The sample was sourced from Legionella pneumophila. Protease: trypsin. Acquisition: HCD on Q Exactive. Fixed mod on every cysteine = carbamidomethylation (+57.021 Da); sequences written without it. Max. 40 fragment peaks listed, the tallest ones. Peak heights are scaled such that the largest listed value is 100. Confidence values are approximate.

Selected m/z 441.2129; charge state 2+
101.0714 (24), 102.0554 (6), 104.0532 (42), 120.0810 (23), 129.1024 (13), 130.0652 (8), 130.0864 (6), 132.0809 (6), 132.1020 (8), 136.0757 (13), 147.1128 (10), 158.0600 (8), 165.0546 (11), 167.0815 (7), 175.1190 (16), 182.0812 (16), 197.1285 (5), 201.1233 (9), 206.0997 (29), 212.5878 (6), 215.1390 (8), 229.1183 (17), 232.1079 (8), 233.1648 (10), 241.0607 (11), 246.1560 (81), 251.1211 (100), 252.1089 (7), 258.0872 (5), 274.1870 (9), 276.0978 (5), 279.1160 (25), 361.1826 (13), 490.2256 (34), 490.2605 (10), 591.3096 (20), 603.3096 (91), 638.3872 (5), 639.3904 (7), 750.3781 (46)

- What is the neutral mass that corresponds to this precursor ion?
  880.411 Da, obtained as 2 × (m/z − 1.00728).

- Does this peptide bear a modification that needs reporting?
  No, none.

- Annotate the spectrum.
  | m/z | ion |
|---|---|
| 175.1190 | y1 |
| 246.1560 | y2 |
| 361.1826 | y3 |
| 490.2256 | y4 |
| 603.3096 | y5 |
| 750.3781 | y6 |
| 279.1160 | b2 |
| 251.1211 | a2 |
| 102.0554 | imm(E) |
| 104.0532 | imm(M) |
| 120.0810 | imm(F) |

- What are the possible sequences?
  * MFIEDAR	secure, 99%

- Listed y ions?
  y1, y2, y3, y4, y5 and y6.